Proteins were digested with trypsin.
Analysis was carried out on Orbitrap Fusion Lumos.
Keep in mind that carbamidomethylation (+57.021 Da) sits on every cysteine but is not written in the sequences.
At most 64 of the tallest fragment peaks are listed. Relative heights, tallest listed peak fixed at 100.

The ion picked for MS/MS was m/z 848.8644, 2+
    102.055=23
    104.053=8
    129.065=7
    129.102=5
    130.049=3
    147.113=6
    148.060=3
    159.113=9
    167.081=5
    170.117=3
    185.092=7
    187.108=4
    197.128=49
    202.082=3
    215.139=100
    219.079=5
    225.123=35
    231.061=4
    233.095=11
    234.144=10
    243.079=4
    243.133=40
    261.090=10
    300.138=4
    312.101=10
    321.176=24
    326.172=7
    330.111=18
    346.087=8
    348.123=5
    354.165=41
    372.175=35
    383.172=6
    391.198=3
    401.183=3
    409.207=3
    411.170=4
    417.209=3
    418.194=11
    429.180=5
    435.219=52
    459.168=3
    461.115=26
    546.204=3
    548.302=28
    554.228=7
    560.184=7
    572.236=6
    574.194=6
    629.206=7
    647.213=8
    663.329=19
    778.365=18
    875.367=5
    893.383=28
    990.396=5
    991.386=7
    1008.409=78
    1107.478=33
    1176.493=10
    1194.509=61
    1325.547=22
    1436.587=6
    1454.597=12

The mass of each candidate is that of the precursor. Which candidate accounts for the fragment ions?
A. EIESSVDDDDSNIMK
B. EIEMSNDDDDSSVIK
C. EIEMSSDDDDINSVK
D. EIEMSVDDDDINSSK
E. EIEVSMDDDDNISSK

Answer: D

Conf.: very strong
Peak identities:
  147.113 y1
  234.144 y2
  321.176 y3
  435.219 y4
  548.302 y5
  663.329 y6
  893.383 y8
  1008.409 y9
  1107.478 y10
  1194.509 y11
  1325.547 y12
  1454.597 y13
  243.133 b2
  372.175 b3
  129.102 y1-H2O
  417.209 y4-H2O
  418.194 y4-NH3
  875.367 y8-H2O
  990.396 y9-H2O
  991.386 y9-NH3
  1176.493 y11-H2O
  1436.587 y13-H2O
  225.123 b2-H2O
  354.165 b3-H2O
  572.236 b5-H2O
  102.055 a1
  215.139 a2
  159.113 SV-CO internal
  187.108 SV internal
  202.082 NS internal
  219.079 MS internal
  231.061 DD internal
  233.095 EM-CO internal
  243.079 EM-H2O internal
  261.090 EM internal
  330.111 EMS-H2O internal
  346.087 DDD internal
  348.123 EMS internal
  459.168 DDDI internal
  461.115 DDDD internal
  104.053 Imm-M